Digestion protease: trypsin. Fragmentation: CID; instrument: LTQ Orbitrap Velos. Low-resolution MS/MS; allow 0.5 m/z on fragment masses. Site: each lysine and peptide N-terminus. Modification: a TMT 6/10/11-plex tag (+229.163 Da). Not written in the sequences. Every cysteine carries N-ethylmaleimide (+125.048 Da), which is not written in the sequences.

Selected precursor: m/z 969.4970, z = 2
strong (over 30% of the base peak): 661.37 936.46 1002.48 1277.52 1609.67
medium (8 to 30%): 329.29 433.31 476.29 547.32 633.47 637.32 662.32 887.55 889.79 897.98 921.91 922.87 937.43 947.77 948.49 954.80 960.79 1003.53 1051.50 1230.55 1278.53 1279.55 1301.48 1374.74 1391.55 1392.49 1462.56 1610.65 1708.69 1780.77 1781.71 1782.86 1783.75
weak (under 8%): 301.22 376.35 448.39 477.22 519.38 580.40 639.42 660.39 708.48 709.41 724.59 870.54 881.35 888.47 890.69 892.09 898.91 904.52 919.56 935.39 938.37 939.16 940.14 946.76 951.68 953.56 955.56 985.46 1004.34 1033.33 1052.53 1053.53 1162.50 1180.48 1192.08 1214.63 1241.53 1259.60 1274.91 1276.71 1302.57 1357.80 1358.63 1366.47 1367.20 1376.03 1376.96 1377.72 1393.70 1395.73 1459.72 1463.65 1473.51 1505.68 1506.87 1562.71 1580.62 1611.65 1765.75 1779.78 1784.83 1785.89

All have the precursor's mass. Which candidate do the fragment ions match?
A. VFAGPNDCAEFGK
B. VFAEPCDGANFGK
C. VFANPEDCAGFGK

Candidate C. Ion types: b and y; matched: 13 for A, 13 for B and 24 for C.

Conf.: almost certain
Identified fragments:
ion	m/z
a1	301.22
b1	329.29
y1	376.35
y2	433.31
a2	448.39
b2	476.29
b2 M+1	477.22
a3	519.38
b3	547.32
y3	580.40
a4	633.47
y4	637.32
y9++	639.42
b4	661.37
b4 M+1	662.32
y5	708.48
b6	887.55
b6 M+1	888.47
y6	936.46
y6 M+1	937.43
precursor-H2O++	960.79
b7-NH3	985.46
b7	1002.48
b7 M+1	1003.53
y7	1051.50
y7 M+1	1052.53
y8-H2O	1162.50
y8	1180.48
b8	1230.55
y9-H2O	1259.60
y9	1277.52
y9 M+1	1278.53
b9	1301.48
b9 M+1	1302.57
b10	1358.63
y10	1391.55
y10 M+1	1392.49
y11	1462.56
y11 M+1	1463.65
b11	1505.68
b11 M+1	1506.87
b12	1562.71
y12	1609.67
y12 M+1	1610.65